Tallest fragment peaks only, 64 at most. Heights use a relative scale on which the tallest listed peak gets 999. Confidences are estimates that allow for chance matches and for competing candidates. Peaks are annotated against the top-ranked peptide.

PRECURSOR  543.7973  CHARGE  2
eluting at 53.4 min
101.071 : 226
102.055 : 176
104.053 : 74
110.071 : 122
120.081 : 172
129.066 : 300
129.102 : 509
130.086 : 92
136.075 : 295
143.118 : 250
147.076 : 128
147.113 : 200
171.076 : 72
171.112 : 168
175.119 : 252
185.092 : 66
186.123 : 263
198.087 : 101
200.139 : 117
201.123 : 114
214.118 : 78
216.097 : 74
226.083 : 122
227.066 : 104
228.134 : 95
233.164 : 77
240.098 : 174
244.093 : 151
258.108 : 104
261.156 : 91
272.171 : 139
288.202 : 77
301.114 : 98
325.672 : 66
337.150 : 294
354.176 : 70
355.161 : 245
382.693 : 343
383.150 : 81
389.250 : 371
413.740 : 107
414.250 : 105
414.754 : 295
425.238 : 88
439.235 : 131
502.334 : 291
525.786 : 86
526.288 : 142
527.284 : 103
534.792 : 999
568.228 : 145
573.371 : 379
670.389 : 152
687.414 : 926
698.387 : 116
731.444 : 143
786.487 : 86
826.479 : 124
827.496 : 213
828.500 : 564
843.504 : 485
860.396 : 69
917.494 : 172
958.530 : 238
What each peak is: y1 at 175.119, y2 at 288.202, y3 at 389.250, y4 at 502.334, y5 at 573.371, y6 at 687.414, y7 at 786.487, y8 at 843.504, y9 at 958.530, b2 at 244.093, b3 at 301.114, y6-NH3 at 670.389, y8-NH3 at 826.479, y8-NH3 2+ at 413.740, b2-H2O at 226.083, b2-NH3 at 227.066, a1 at 101.071, a2 at 216.097, precursor-H2O 2+ at 534.792, internal-VN-CO at 186.123, internal-VN at 214.118
Sequence: QN[+0.9840]GVNAITIR
Confidence: 98%
Competing matches: none found
Mods: deamidation on N2
Chemical formula: C45H79N15O16
Monoisotopic mass: 1085.5829 Da
Mass error: -2.6 ppm
Matched intensity: 44%
Backbone bonds with an ion: 9 of 9
Measured neutral mass: 1085.580 Da

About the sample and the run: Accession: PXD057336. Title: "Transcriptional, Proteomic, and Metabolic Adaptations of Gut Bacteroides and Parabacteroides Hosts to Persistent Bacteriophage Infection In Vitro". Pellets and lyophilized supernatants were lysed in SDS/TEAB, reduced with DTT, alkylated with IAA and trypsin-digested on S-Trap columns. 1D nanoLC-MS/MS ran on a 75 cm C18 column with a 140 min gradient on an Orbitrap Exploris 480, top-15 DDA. Protease: trypsin. Spectra from Orbitrap Exploris 480, fragmentation method HCD.